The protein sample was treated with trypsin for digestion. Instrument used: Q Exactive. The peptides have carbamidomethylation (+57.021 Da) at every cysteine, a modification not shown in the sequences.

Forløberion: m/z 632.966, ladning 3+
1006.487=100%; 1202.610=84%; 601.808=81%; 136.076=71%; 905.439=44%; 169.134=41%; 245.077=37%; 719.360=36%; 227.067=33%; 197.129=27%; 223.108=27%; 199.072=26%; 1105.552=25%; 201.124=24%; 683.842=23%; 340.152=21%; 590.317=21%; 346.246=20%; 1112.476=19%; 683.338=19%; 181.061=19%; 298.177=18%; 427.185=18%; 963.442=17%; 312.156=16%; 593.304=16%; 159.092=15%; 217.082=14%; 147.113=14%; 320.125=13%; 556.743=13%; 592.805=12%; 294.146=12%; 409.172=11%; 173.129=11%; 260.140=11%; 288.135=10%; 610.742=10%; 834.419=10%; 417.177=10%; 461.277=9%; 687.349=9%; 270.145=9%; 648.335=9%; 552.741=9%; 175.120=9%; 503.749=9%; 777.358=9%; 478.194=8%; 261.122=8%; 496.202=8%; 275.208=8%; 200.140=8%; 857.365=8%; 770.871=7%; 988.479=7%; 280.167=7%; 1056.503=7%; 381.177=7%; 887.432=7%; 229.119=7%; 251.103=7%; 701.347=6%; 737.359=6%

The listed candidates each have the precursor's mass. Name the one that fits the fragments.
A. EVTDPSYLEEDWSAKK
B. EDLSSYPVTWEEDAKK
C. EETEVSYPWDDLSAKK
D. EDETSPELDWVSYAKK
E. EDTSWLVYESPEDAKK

Option B: EDLSSYPVTWEEDAKK.

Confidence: 0.99
Fragment ions:
- 136.076: imm(Y)
- 147.113: y1
- 159.092: imm(W)
- 169.134: int. PV-CO
- 173.129: int. LS-CO
- 197.129: int. PV
- 200.140: int. AK
- 201.124: int. LS
- 217.082: a2
- 223.108: int. SY-CO
- 227.067: b2-H2O
- 229.119: int. DL
- 245.077: b2
- 251.103: int. SY
- 260.140: int. TW-CO
- 261.122: int. YP
- 275.208: y2
- 280.167: int. PVT-H2O
- 288.135: int. TW
- 298.177: int. PVT
- 340.152: b3-H2O
- 346.246: y3
- 417.177: int. TWE
- 427.185: b4-H2O
- 461.277: y4
- 503.749: y8^2
- 590.317: y5
- 592.805: y10-H2O^2
- 593.304: y10-H2O^2 isotope
- 601.808: y10^2
- 683.338: y11^2
- 683.842: y11^2 isotope
- 701.347: y6-H2O
- 719.360: y6
- 887.432: y7-H2O
- 905.439: y7
- 988.479: y8-H2O
- 1006.487: y8
- 1105.552: y9
- 1202.610: y10